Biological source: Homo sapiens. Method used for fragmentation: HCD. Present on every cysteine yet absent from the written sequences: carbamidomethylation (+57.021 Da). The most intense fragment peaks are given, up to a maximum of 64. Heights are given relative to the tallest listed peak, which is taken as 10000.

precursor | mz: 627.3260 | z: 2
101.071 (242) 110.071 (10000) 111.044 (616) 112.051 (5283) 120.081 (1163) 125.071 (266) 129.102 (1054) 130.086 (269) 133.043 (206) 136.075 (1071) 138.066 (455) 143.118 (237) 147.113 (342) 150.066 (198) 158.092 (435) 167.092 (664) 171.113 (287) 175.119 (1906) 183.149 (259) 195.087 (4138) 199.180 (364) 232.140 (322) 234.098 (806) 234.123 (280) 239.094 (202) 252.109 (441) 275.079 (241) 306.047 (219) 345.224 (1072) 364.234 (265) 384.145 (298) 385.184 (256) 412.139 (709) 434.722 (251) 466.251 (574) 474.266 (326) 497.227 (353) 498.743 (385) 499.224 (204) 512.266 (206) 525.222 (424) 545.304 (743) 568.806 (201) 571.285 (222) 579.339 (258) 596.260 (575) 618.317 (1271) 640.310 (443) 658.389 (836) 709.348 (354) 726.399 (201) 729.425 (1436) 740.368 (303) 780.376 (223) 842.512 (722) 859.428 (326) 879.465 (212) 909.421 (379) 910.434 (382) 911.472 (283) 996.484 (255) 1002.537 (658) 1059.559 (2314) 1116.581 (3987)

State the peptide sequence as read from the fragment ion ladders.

From precursor m/z 627.3260 and charge 2+, the neutral mass comes to 1252.637 Da.

y ladder from the C-terminus, baseline water + proton = 19.018:
y1 175.119: +156.101 = R
y2 232.140: +57.021 = G
y3 345.224: +113.084 = L/I
y4 474.266: +129.042 = E
y5 545.304: +71.038 = A
y6 658.389: +113.085 = L/I
y7 729.425: +71.036 = A
y8 842.512: +113.087 = L/I
y9 1002.537: +160.025 = C(+57.02)
y10 1059.559: +57.022 = G
y11 1116.581: +57.022 = G
From the last y ion up to MH+: 137.06 = H

b ladder, starting at 1.007 for a proton, read from the N-terminus:
b2 195.087: +194.080 = a gap, perhaps G + H
b3 252.109: +57.022 = G
b4 412.139: +160.030 = C(+57.02)
b5 525.222: +113.083 = L/I
b6 596.260: +71.038 = A
b7 709.348: +113.088 = L/I
b8 780.376: +71.028 = A
b9 909.421: +129.045 = E
The gap from the last b ion to the whole peptide (MH+, less water) is 326.21, which corresponds to a gap of unknown composition

The matched peptide reads HGGCLALAELGR and has a calculated mass of 1252.635 Da. The masses do not tell L from I, so that choice is not read from the ladders.

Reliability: 0.99
What each peak is: y1 at 175.119 | y2 at 232.140 | y3 at 345.224 | y4 at 474.266 | y5 at 545.304 | y6 at 658.389 | y7 at 729.425 | y8 at 842.512 | y9 at 1002.537 | y10 at 1059.559 | y11 at 1116.581 | b2 at 195.087 | b3 at 252.109 | b4 at 412.139 | b5 at 525.222 | b6 at 596.260 | b7 at 709.348 | b8 at 780.376 | b9 at 909.421 | y1-NH3 at 158.092 | b3-H2O at 234.098 | a2 at 167.092 | a4 at 384.145 | a5 at 497.227 | p-H2O^2+ at 618.317 | internal LG-CO at 143.118 | internal LG at 171.113 | internal GGC at 275.079 | imm. H at 110.071 | imm. C(cam) at 133.043